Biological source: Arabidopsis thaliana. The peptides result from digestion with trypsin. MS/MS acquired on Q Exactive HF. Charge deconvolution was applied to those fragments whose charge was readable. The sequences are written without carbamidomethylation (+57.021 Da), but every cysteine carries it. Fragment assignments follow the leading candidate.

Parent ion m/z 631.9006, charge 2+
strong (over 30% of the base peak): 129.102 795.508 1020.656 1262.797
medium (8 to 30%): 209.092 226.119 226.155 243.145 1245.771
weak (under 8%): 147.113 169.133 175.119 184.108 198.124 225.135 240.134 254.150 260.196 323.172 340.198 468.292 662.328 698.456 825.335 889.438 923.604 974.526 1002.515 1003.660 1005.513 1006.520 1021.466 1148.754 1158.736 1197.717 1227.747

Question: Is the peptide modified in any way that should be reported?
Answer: Modifications to report: none.

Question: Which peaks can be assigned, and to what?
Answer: 175.119 y1, 698.456 y6, 795.508 y7, 923.604 y8, 1020.656 y9, 1148.754 y10, 243.145 b2, 340.198 b3, 468.292 b4, 225.135 b2-H2O, 226.119 b2-NH3, 323.172 b3-NH3, 1262.797 precursor, 226.155 KP internal

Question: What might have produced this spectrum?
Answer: NKPKPPVIITR, probability 99%

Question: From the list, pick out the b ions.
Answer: b2, b3 and b4.

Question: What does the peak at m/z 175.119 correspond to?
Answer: m/z 175.119 is y1: the last residue (R), charge 1+.

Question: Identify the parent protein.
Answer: AT-hook motif nuclear-localized protein 23 (AHL23, O23620), residues 93 to 103 (shared; other genes: 1).